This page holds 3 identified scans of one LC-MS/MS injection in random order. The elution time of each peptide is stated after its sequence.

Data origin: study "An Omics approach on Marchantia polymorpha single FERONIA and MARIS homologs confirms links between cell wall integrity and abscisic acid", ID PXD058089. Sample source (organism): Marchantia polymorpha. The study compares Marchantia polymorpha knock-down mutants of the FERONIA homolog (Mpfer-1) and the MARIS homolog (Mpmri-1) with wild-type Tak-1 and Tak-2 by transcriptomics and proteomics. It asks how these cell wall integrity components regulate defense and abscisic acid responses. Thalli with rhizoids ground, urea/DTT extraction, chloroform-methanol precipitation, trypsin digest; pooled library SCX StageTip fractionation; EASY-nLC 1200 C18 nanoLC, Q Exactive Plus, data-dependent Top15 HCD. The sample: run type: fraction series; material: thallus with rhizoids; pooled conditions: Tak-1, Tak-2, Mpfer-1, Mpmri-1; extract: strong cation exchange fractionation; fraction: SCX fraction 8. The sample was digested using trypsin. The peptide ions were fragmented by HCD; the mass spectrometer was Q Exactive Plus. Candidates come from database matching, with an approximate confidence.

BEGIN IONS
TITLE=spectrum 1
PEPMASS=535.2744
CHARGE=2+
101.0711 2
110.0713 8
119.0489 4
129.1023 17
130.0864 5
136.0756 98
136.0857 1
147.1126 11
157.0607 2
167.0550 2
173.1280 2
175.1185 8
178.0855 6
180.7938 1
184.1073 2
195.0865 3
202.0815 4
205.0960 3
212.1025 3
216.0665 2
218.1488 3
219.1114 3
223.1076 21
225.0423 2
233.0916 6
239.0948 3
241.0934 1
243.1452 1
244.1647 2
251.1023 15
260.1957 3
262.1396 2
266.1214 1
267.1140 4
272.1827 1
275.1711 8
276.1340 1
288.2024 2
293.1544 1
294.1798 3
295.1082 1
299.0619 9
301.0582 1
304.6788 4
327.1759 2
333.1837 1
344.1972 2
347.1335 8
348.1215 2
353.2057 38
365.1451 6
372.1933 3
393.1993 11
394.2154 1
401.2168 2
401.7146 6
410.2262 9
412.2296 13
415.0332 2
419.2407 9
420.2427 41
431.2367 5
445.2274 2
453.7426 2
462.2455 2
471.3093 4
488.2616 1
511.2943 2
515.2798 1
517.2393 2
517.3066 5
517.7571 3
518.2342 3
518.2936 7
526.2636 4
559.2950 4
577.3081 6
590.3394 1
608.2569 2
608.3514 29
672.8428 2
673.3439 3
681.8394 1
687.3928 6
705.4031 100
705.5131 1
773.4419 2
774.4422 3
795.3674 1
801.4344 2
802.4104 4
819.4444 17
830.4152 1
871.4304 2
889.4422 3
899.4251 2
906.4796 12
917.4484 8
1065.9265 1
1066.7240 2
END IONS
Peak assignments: y(1) +K 147.1126, y(2) +A 218.1488, y(3) +G 275.1711, y(4) +H 412.2296, y(5) +V 511.2943, y(6) +P 608.3514, y(6)²⁺ 304.6788, y(7) +P 705.4031, y(7)²⁺ 353.2057, y(8) +N 819.4444, y(8)²⁺ 410.2262, y(9) +S 906.4796, y(9)²⁺ 453.7426, b(2) +YS 251.1023, b(3) +N 365.1451, y(1)-H2O 129.1023, y(1)-NH3 130.0864, y(8)-NH3²⁺ 401.7146, y(9)-NH3²⁺ 445.2274, b(2)-H2O 233.0916, b(3)-H2O 347.1335, b(3)-NH3 348.1215, a(2) 223.1076, precursor-H2O²⁺ 526.2636, int. NP-CO 184.1073, int. HG 195.0865, int. SN 202.0815, int. NP 212.1025, int. PPV 294.1798, int. PPVH 431.2367, int. PVHGA 462.2455, int. PPVHG 488.2616, int. PPVHGA 559.2950, immonium H 110.0713, immonium Y 136.0756
Best hit: YSNPPVHGAK (99%)
Recorded at 15.5 min

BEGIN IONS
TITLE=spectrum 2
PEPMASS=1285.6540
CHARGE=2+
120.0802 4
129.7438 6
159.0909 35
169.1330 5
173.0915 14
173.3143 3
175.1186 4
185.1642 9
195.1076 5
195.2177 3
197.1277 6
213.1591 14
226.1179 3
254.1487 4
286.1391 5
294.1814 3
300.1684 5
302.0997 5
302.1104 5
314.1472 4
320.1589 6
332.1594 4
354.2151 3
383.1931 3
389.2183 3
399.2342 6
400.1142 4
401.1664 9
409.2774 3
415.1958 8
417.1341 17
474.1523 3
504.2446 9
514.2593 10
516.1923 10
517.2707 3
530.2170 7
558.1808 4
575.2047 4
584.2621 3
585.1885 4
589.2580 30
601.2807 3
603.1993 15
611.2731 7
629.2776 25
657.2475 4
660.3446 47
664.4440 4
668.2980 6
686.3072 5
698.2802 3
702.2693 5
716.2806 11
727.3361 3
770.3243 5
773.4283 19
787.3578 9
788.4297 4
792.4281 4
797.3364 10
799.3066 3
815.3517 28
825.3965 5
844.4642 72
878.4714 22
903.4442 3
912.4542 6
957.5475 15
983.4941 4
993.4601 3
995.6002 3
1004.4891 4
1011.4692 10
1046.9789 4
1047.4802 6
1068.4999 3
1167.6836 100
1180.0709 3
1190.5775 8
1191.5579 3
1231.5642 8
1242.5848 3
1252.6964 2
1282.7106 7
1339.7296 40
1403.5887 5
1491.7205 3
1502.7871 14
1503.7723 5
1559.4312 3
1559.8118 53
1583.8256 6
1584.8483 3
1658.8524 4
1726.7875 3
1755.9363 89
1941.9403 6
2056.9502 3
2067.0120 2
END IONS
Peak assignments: y(2) +PG 173.0915, y(3) +F 320.1589, y(5) +PS 504.2446, y(6) +R 660.3446, y(7) +I 773.4283, y(8) +A 844.4642, y(9) +I 957.5475, y(11) +PL 1167.6836, y(12) +D 1282.7106, y(13) +G 1339.7296, y(14) +Y 1502.7871, y(15) +G 1559.8118, y(17) +PV 1755.9363, y(17)²⁺ 878.4714, b(2) +VL 213.1591, b(3) +W 399.2342, b(4) +D 514.2593, b(6) +DG 686.3072, b(7) +E 815.3517, b(9) +PV 1011.4692, b(10) +G 1068.4999, b(11) +Y 1231.5642, b(5)-H2O 611.2731, b(6)-H2O 668.2980, b(7)-H2O 797.3364, b(9)-H2O 993.4601, a(2) 185.1642, a(7) 787.3578, int. PV-CO 169.1330, int. PV 197.1277, int. PVG 254.1487, int. LW 300.1684, int. DGE 302.0997, int. WD 302.1104, int. PSF-H2O 314.1472, int. PSF 332.1594, int. GEPV 383.1931, int. LWD 415.1958, int. PVGYGD 589.2580, int. PLIAIR 664.4440, immonium F 120.0802, immonium W 159.0909
Best hit: VLWDDGEPVGYGDPLIAIRPSFPG (99%)
Recorded at 96.8 min

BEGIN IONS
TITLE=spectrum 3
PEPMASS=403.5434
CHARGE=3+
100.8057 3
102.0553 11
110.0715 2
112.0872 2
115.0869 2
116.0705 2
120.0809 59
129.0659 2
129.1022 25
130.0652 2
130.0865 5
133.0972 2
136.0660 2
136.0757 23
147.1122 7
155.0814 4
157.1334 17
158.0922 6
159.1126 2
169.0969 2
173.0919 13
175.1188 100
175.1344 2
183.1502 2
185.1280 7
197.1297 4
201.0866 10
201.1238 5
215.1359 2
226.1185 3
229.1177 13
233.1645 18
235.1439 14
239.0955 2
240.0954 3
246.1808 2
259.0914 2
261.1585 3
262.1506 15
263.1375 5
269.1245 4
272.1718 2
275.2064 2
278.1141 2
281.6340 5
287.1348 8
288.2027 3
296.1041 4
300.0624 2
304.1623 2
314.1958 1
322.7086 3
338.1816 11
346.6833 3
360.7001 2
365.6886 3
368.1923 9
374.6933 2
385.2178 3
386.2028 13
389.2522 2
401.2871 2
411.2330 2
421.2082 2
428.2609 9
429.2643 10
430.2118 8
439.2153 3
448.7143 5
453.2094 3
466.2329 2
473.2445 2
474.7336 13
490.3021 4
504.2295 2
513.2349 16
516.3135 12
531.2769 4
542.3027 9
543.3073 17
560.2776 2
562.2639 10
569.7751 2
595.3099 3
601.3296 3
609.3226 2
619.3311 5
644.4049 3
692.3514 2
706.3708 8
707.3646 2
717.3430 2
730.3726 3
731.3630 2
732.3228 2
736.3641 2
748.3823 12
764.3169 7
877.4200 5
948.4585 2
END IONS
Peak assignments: y(1) +K 147.1122, y(2) +K 275.2064, y(3) +N 389.2522, y(4) +T 490.3021, y(5) +E 619.3311, y(6) +E 748.3823, y(6)²⁺ 374.6933, y(7) +Q[Deamidated] 877.4200, y(7)²⁺ 439.2153, y(8) +A 948.4585, y(8)²⁺ 474.7336, y(9)²⁺ +L 531.2769, b(2) +FL 261.1585, y(1)-H2O 129.1022, y(1)-NH3 130.0865, y(5)-H2O 601.3296, y(6)-H2O 730.3726, y(6)-H2O²⁺ 365.6886, y(7)-H2O²⁺ 430.2118, a(2) 233.1645, immonium E 102.0553, immonium F 120.0809
Best hit: FLAQ[Deamidated]EETNKK (99%)
Recorded at 24.0 min